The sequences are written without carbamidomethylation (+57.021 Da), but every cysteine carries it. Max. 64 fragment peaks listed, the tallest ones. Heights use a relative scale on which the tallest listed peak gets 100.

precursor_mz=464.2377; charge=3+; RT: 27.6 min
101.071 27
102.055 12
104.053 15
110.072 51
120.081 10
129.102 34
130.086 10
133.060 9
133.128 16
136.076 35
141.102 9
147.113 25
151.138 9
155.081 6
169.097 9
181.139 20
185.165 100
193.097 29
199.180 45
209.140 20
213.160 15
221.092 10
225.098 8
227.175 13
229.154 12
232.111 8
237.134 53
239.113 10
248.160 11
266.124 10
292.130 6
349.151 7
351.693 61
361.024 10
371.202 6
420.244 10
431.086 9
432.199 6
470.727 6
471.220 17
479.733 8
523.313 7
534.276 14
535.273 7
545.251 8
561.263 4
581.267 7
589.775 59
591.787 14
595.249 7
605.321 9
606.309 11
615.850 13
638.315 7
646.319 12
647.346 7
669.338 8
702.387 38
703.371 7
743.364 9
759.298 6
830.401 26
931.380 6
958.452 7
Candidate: VIGYQSHADTATK
Certainty: 99%
Mods: none | Molecular formula: C60H95N17O21 | Error: +1.7 ppm | Species: Homo sapiens | Neutral mass: 1389.691 Da
Labelled peaks:
  185.17 a2
  589.78 y11++
  110.07 Imm-H
  136.08 Imm-Y
  129.10 y1-H2O
  101.07 Imm-Q
  830.40 y8
  147.11 y1
  471.22 y9-NH3++
  213.16 b2
  646.32 y12++
  606.31 y6
  248.16 y2
  420.24 y4
  130.09 y1-NH3
  743.36 y7
  479.73 y9++
  535.27 y5
  958.45 y9
  349.15 internal GYQ
  581.27 y11-NH3++
  470.73 y9-H2O++
  561.26 y10++

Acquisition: Taxon: Homo sapiens. Sample details: strain: HCA2-hTert; material: primary fibroblasts; genotype: ATG5 knockout; treatment: heavy SILAC labeling (13C6 Arg, 13C6 Lys); time: 4 days of labeling; medium: SILAC MEM with 15% dialyzed FBS; setting: confluent quiescent culture; fraction: 5. The peptide ions were fragmented by HCD.